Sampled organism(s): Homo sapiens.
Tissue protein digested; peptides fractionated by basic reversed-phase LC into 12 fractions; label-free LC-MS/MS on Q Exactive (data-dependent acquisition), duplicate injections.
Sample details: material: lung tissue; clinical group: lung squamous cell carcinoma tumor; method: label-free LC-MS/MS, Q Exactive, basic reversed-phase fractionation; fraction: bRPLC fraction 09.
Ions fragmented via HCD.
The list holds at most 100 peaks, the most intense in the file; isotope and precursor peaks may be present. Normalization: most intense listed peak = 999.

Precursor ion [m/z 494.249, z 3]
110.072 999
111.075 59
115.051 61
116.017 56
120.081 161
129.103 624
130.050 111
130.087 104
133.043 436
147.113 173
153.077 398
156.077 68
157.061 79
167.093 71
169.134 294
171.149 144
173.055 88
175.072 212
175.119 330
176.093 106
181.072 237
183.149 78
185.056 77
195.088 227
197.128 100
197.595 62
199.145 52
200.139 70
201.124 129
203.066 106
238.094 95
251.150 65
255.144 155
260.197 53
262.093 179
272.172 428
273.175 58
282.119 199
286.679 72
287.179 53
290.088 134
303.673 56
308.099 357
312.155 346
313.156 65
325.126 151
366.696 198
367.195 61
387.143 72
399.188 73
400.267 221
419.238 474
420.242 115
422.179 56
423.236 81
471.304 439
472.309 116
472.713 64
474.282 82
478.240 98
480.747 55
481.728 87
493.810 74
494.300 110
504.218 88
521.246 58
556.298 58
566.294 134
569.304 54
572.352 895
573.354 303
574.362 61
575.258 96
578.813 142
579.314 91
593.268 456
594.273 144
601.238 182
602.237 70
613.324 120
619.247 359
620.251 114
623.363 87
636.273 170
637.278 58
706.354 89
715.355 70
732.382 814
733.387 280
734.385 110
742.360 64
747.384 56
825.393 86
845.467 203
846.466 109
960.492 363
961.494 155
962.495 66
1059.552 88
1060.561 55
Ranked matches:
1) [+43.0058]-HGSPVDIC[+57.0215]TAKPR (99%)
Modifications: carbamylation on the N-terminus and carbamidomethylation on C8 | Theoretical neutral mass: 1479.7252 Da | Bonds covered: 12 of 12 | Source protein: Antithrombin-III (SERPINC1, P01008) | Residues: 33-45 | Observed mass: 1479.725 Da
Annotated peaks:
110.072 → imm(H)
111.075 → imm(H) isotope
133.043 → imm(C(cam))
153.077 → a1
169.134 → internal-PV-CO
175.119 → y1
181.072 → b1
197.128 → internal-PV
200.139 → internal-AK
238.094 → b2
255.144 → y2-NH3
272.172 → y2
273.175 → y2 isotope
286.679 → y5 2+
287.179 → y5 2+ isotope
312.155 → internal-PVD
313.156 → internal-PVD isotope
325.126 → b3
366.696 → y6 2+
367.195 → y6 2+ isotope
399.188 → internal-SPVD
400.267 → y3
422.179 → b4
423.236 → y7 2+
471.304 → y4
472.309 → y4 isotope
480.747 → y8 2+
521.246 → b5
572.352 → y5
573.354 → y5 isotope
574.362 → y5 2nd isotope
578.813 → y10 2+
579.314 → y10 2+ isotope
613.324 → y11-H2O 2+
636.273 → b6
637.278 → b6 isotope
715.355 → y6-NH3
732.382 → y6
733.387 → y6 isotope
734.385 → y6 2nd isotope
845.467 → y7
846.466 → y7 isotope
960.492 → y8
961.494 → y8 isotope
962.495 → y8 2nd isotope